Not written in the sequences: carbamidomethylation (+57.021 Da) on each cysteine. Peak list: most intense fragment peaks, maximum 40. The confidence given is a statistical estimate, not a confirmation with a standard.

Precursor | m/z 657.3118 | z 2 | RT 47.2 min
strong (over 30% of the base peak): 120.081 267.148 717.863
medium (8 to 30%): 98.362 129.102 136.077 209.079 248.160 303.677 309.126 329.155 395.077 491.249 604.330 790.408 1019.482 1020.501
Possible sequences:
  FFDNWIAGDTK [0.99]
Mods: none
Formula: C62H84N14O18
Matched intensity: 65%
Bonds covered: 5 of 10
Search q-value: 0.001
Observed mass: 1312.609 Da
Order not fixed by the main ion series: D3-N4, A7-D9, T10-K11
Matched peaks:
248.160  y2
491.249  y5
604.330  y6
790.408  y7
1019.482  y9
129.102  y1-H2O
267.148  a2
120.081  F immonium

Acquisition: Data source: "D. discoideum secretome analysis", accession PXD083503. The biological source of the sample is Dictyostelium discoideum. Experimental condition: material: culture supernatant (secretome); treatment: starvation; time: 6 h; medium: phosphate buffer-sorbitol with 100 µM CaCl2. Enzyme used for proteolysis: trypsin. These spectra were measured on Q Exactive.